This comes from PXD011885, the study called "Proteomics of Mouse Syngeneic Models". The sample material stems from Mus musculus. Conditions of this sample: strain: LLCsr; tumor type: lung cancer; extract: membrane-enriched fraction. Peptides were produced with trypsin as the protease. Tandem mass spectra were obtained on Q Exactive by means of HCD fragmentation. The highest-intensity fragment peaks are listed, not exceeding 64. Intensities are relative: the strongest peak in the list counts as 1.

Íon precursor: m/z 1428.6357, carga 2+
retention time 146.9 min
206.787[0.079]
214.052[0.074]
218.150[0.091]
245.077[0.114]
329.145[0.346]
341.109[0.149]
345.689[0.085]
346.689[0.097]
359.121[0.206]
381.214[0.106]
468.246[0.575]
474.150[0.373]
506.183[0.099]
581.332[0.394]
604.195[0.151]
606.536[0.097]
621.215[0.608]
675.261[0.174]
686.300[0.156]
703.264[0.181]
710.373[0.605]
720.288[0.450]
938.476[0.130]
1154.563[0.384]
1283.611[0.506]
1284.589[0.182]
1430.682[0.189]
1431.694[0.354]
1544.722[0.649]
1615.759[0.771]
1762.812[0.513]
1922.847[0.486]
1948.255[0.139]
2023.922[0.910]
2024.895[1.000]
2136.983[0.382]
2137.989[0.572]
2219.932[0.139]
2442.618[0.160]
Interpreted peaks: 218.15 y(2), 381.21 y(3), 468.25 y(4), 581.33 y(5), 710.37 y(6), 938.48 y(8), 1154.56 y(10), 1283.61 y(11), 1430.68 y(12), 1544.72 y(13), 1615.76 y(14), 1762.81 y(15), 1922.85 y(16), 2023.92 y(17), 2136.98 y(18), 506.18 b(4), 621.22 b(5), 720.29 b(6), 604.20 b(5)-NH3, 703.26 b(6)-NH3, 245.08 internal DE, 329.15 internal NDV, 341.11 internal DEN-H2O, 359.12 internal DEN, 474.15 internal DEND, 2137.99 y(18) isotope
Sequences that fit: {"FDENDVITC[Carbamidomethyl]FANFETDEVELSYAK": "very strong, 99%"}
Mods: carbamidomethylation on C9; Calculated monoisotopic mass: 2855.2484 Da; Precursor mass error: +3.0 ppm; Intensity explained: 78%; Cleavages seen: 17 of 23; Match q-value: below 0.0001; Organism: Mus musculus; Precursor neutral mass: 2855.257 Da; Order not fixed by the main ion series: F1-N4, T15-D16, E17-V18, A23-K24